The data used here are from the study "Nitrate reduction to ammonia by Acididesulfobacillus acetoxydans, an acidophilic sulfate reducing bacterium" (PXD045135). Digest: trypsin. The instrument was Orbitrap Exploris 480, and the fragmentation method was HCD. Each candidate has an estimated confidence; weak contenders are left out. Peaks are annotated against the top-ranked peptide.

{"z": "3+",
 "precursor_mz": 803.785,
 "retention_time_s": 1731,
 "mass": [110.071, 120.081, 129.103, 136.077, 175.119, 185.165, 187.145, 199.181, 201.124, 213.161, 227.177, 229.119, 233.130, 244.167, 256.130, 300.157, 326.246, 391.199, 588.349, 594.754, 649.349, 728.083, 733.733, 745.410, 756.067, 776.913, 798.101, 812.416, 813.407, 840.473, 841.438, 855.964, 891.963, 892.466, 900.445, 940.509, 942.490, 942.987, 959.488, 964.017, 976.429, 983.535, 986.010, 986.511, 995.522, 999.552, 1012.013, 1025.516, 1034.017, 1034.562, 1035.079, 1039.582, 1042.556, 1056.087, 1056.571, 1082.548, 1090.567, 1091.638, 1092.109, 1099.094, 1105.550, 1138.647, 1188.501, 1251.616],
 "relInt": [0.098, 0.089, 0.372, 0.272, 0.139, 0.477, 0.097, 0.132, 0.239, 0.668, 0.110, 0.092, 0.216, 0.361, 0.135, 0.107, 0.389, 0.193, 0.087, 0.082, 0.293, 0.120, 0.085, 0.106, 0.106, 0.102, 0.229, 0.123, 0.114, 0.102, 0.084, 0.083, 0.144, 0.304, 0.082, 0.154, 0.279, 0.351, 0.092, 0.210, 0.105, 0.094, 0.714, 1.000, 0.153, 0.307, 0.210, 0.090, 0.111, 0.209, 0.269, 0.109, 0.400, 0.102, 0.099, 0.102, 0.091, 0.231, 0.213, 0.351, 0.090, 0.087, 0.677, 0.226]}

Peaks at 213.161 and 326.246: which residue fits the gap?
That is a gap of 113.085, so it matches leucine or isoleucine (L/I) (residue mass 113.084).

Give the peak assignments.
mz,ion
120.081,Imm-F
136.077,Imm-Y
175.119,y1
185.165,a2
213.161,b2
326.246,b3
649.349,y5
776.913,y13++
798.101,precursor-NH3+++
812.416,y6
841.438,y14++
891.963,y15++
892.466,y15++ 13C
940.509,y7
942.490,y16++
942.987,y16++ 13C
986.010,y17++
986.511,y17++ 13C
1034.017,y18-NH3++
1039.582,y8
1042.556,y18++
1090.567,y19-NH3++
1099.094,y19++
1138.647,y9

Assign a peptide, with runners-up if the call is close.
LVLLSTTEGNDKVVKYPVMFR
Posterior probability: 0.99
Close rivals: none

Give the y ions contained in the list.
y1, y5, y6, y7, y8, y9, y13, y14, y15, y16, y17, y18 and y19.

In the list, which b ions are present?
b2 and b3.